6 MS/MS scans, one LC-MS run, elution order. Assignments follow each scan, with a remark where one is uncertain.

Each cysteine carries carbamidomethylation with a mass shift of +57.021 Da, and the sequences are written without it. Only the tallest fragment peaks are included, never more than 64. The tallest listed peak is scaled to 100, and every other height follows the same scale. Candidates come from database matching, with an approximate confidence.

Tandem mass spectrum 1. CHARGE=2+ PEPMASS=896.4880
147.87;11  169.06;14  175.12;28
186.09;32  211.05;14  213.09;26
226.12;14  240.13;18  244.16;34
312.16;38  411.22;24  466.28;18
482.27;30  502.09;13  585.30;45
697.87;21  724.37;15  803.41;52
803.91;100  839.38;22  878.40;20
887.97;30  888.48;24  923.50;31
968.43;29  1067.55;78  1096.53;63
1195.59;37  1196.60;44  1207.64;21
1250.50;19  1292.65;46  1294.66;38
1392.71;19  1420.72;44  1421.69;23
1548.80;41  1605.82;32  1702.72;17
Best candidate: RGELEPQLGSPQQKPK [probable, 90%]
Modifications: none; Theoretical neutral mass: 1790.9639 Da; Bonds covered: 6 of 15; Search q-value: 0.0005; Protein: von Willebrand factor A domain-containing protein 8 (VWA8, A3KMH1); Order not shown by the fragments: R1-E5, P6-L8, G9-S10, P11-Q12, P15-K16
Annotated peaks: 244.16 y2, 482.27 int PQQK, 585.30 b5, 887.97 precursor-NH3++, 923.50 b8, 1067.55 b10, 1292.65 b12, 1420.72 b13, 1548.80 b14
Probably co-isolated: GQPDVVVKEDEEYKR (2+, m/z 895.95): 175.12 y1, 186.09 b2, 968.43 y7, 1096.53 y8, 1195.59 y9, 1294.66 y10, 1605.82 y13

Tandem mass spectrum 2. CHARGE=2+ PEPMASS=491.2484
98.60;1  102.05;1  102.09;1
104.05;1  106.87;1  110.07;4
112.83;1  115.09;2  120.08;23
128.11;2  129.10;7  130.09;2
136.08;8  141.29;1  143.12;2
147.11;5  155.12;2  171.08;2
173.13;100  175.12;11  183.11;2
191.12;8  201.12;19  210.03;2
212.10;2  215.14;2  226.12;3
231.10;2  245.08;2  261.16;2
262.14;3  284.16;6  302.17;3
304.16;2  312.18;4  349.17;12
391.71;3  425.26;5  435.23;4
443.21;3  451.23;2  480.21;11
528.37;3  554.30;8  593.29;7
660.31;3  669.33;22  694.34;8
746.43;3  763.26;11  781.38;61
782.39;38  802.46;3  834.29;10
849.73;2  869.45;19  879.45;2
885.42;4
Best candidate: SISTLMSDK [confident, 99%]
Modifications: none; Theoretical neutral mass: 980.4848 Da; Bonds covered: 7 of 8; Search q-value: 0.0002; Protein: Anion exchange protein 2 (SLC4A2, P04920); Order not shown by the fragments: S1-I2
Annotated peaks: 104.05 imm M, 129.10 y1-H2O, 130.09 y1-NH3, 147.11 y1, 173.13 a2, 183.11 b2-H2O, 201.12 b2, 215.14 int TL, 262.14 y2, 284.16 int IST-H2O, 302.17 int IST, 349.17 y3, 480.21 y4, 593.29 y5, 694.34 y6, 781.38 y7

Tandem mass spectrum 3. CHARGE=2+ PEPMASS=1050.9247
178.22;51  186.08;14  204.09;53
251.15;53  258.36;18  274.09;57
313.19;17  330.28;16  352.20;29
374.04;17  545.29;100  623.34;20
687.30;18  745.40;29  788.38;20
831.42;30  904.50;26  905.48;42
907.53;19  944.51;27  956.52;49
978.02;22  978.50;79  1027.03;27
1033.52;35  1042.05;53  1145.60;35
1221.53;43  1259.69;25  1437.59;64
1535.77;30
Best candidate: not identified

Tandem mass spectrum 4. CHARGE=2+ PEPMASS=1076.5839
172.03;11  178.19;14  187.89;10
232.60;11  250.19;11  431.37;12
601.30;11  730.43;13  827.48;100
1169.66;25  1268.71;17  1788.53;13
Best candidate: TELPVTENVQTIPPPYVVR [possible, 60%]; alternatively none of these [possible, 40%]
Annotated peaks: 730.43 y6, 827.48 y7, 1169.66 y10

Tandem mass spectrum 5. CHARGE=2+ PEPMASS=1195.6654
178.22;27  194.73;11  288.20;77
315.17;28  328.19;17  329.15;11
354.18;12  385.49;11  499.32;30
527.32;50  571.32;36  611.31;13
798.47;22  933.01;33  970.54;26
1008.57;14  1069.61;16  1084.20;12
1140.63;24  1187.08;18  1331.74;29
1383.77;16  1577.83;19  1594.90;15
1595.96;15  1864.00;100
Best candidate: AKDIVPGDIVEIAVGDKVPADIR [probable, 90%]
Modifications: none; Theoretical neutral mass: 2389.3217 Da; Bonds covered: 10 of 22; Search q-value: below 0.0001; Protein: Sarcoplasmic/endoplasmic reticulum calcium ATPase 2 (ATP2A2, P16615); Order not shown by the fragments: A1-D3, I4-V5, P6-D8, I9-V10, E11-I12, G15-D16, K17-V18, P19-D21, I22-R23
Annotated peaks: 288.20 y2, 315.17 b3, 328.19 int DIV, 499.32 a5, 527.32 b5, 571.32 y5, 611.31 int PGDIVE, 798.47 y7, 970.54 y9, 1008.57 b10, 1069.61 y10, 1140.63 y11, 1594.90 y15, 1864.00 y18

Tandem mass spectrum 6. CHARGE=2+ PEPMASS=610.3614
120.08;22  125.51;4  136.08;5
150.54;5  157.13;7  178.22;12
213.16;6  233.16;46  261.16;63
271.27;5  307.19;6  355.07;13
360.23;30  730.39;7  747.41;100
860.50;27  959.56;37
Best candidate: FLVLPLTFNR [probable, 90%]
Modifications: none; Theoretical neutral mass: 1218.7125 Da; Bonds covered: 3 of 9; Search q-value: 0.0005; Protein: Xylosyltransferase 2 (XYLT2, Q9H1B5); Order not shown by the fragments: F1-L2, P5-R10
Annotated peaks: 120.08 imm F, 213.16 int LV, 233.16 a2, 261.16 b2, 360.23 b3, 730.39 y6-NH3, 747.41 y6, 860.50 y7, 959.56 y8

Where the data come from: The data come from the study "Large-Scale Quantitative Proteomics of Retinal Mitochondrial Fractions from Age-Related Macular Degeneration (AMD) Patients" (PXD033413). Taxonomy: Homo sapiens. Sample conditions: material: retinal pigment epithelium, organelle-enriched fraction; clinical group: no AMD (Minnesota Grading System stage 1). Digestion of the proteins employed trypsin. MS instrument: Orbitrap Fusion Lumos.